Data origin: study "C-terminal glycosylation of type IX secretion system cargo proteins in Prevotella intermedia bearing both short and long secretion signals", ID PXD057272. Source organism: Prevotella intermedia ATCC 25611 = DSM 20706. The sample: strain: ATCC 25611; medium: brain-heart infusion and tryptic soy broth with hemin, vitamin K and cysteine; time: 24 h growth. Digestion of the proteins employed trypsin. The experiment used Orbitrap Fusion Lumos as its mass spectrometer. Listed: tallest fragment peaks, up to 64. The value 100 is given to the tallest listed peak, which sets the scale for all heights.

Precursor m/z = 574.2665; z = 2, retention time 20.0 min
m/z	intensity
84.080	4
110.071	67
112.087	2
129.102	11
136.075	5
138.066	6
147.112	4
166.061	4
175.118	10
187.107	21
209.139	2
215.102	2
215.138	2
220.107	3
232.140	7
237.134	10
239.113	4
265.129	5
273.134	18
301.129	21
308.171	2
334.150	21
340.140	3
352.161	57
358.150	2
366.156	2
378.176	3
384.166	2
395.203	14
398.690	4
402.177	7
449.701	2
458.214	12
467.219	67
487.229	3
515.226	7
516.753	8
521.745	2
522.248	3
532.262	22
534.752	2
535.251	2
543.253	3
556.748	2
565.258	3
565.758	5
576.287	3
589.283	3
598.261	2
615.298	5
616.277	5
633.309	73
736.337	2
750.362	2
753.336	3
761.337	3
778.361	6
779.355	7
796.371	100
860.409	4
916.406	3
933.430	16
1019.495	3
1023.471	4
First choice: DVHYTHYGR (99%)
Chemical formula: C51H70N16O15; Matched intensity: 87%; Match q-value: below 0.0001; Organism: Prevotella intermedia; Measured neutral mass: 1146.518 Da
What each peak is: 175.118 y1 +R, 232.140 y2 +G, 395.203 y3 +Y, 532.262 y4 +H, 633.309 y5 +T, 796.371 y6 +Y, 398.690 y6++, 933.430 y7 +H, 467.219 y7++, 516.753 y8++ +V, 215.102 b2 +DV, 352.161 b3 +H, 515.226 b4 +Y, 616.277 b5 +T, 753.336 b6 +H, 378.176 y3-NH3, 615.298 y5-H2O, 778.361 y6-H2O, 458.214 y7-H2O++, 334.150 b3-H2O, 598.261 b5-H2O, 187.107 a2, 487.229 a4, 565.258 parent-H2O++, 565.758 parent-NH3++, 209.139 internal VH-CO, 237.134 internal VH, 239.113 internal TH, 273.134 internal HY-CO, 301.129 internal HY, 358.150 internal HYG, 384.166 internal HYT-H2O, 402.177 internal HYT, 110.071 imm(H), 112.087 imm(R-NH3), 136.075 imm(Y)